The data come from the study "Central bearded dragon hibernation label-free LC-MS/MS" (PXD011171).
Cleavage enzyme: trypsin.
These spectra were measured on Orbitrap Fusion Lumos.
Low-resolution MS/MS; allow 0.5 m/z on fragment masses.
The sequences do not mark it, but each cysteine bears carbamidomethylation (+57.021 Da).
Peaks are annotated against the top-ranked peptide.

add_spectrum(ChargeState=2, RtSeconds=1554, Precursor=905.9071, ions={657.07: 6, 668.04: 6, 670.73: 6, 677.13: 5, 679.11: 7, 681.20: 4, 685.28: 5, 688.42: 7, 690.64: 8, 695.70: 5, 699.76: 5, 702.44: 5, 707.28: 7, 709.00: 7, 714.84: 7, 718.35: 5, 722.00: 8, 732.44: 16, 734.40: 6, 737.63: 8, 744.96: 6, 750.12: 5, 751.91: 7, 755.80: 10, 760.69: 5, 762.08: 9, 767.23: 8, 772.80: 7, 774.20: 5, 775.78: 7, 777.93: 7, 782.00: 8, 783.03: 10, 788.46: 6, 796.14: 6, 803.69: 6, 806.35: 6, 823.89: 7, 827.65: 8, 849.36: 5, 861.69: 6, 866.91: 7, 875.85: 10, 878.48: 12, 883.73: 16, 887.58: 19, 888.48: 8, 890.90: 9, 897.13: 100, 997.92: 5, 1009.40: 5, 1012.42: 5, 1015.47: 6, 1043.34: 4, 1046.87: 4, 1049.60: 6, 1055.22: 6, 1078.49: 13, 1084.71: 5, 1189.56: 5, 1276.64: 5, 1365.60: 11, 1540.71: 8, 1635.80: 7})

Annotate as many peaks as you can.
y11 1015.47; y13 1189.56; y14 1276.64; y16 1540.71; b14 1365.60; y16-H2O²⁺ 762.08; b10-H2O 1009.40; precursor-H2O²⁺ 897.13

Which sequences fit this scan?
NRTYSSSGSSGGSHPSSR
Conf.: near certain, 99%

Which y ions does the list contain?
y11, y13, y14 and y16.

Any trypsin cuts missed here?
1 left uncut: after R2.

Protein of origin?
Abl interactor 2 isoform X1 (ABI2, A0ABM5EN77), residues 238 to 255.

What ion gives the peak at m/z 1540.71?
Ion y16 is the peak at m/z 1540.71: the last 16 residues (TYSSSGSSGGSHPSSR), charge 1+.